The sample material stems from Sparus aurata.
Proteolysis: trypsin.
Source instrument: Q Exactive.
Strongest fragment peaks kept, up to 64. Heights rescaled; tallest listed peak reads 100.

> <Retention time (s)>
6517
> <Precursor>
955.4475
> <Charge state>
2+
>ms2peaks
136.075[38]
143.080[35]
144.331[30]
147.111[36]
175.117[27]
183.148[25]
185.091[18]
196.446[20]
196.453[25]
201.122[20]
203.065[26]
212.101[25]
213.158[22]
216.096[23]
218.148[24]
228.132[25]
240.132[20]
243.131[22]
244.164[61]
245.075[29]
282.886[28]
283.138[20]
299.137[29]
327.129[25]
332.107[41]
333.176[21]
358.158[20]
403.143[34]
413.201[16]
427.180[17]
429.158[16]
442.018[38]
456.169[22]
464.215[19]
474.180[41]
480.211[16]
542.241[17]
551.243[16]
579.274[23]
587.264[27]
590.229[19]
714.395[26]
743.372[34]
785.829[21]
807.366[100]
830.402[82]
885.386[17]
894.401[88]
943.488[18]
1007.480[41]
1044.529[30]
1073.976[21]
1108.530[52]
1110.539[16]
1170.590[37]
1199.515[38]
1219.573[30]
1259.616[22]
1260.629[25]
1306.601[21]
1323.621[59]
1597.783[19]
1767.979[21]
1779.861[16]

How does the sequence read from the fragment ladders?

Precursor at m/z 955.4475 and 2+, hence neutral mass 1908.880 Da.

y ladder, read from the C-terminal end, beginning with water plus a proton (19.018):
y1 147.111: +128.093 = K
y2 218.148: +71.037 = A
y3 333.176: +115.028 = D
y4 480.211: +147.035 = M(+15.99)
y5 579.274: +99.063 = V
y7 807.366: +228.092 = possibly D + L/I, or E + V, or M + P, or N + N (order not shown)
y8 894.401: +87.035 = S
y9 1007.480: +113.079 = L/I
y10 1108.530: +101.050 = T
y12 1323.621: +215.091 = possibly N + T, or Q + S (order not shown)
Delta (MH+ - last y): 586.27 = a gap, not read here

Beginning at a proton (1.007), read the b ions from the N-terminus:
b2 143.080: +142.073 = a mass that would fit A + A
b ion 474.180: +331.100 = a gap, not read here
b ion 587.264: +113.084 = L/I

What the steps support is [142.073 Da][331.100 Da]L[215.091 Da]TLS[228.092 Da]VM[Oxidation]DAK; they leave the rest open. Each L may be isoleucine.

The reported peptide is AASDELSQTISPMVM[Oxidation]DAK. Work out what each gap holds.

142.073 Da is AA, whose residues add up to 142.074.
331.100 Da is SDE, whose residues add up to 331.102.
215.091 Da is SQ, whose residues add up to 215.091.
228.092 Da is PM, whose residues add up to 228.093.
Its calculated mass is 1908.881 Da, and the precursor gives 1908.880.

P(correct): 90%
Also possible: AASDELSQTISPM[Oxidation]VMDAK - 10%
Annotated peaks, taking the likeliest candidate:
y(7)	807.366
y(8)	894.401
y(8)-CH4SO	830.402
y(12)	1323.621
y(10)	1108.530
y(9)	1007.480
b(5)	474.180
internal SDE	332.107
y(1)	147.111
b(2)	143.080
internal ASDE	403.143
y(7)-CH4SO	743.372
y(11)-NH3	1219.573
y(10)-CH4SO	1044.529
b(6)	587.264
b(3)-H2O	212.101
y(12)-CH4SO M+1	1260.629
b(4)-H2O	327.129
y(2)	218.148
y(5)	579.274
y(12)-CH4SO	1259.616
b(5)-H2O	456.169
y(3)	333.176
y(12)-NH3	1306.601
internal DEL	358.158
y(2)-NH3	201.122
internal PMVM[Oxidation]D	590.229
y(9)-CH4SO	943.488
b(9)-H2O	885.386
y(4)	480.211